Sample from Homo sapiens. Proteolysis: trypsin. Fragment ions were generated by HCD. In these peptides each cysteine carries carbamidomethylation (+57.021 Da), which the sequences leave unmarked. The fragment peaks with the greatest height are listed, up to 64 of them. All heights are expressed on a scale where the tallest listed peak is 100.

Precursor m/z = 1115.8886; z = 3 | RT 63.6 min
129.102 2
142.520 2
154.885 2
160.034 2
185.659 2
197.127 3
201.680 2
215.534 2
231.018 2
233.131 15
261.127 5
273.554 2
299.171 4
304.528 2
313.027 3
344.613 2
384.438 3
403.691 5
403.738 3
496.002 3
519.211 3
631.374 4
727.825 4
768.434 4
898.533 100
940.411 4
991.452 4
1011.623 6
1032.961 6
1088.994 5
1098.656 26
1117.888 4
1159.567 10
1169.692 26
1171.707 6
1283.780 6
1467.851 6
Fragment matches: 129.10 (y1-H2O+), 197.13 (b2-CH4SO+), 233.13 (a2+), 261.13 (b2+), 299.17 (int(LGQ)), 519.21 (b4+), 631.37 (y6+), 898.53 (y9+), 1011.62 (y10+), 1088.99 (b19++), 1098.66 (y11+), 1169.69 (y12+), 1467.85 (y15+)
Rank 1: M[Oxidation]IEEDTEEEEEKASVLGQLASLPGLNLGSLK, 0.90
Precursor mass error: -3.1 ppm | Explained intensity: 70% | Backbone bonds with an ion: 8 of 30 | Source protein: Complexin-3 (CPLX3, Q8WVH0) | Position in protein: 108-138 | Neutral mass: 3344.644 Da | Stretches of unproven order: M1-I2, D5-L16, G17-L19, P23-L25, N26-K31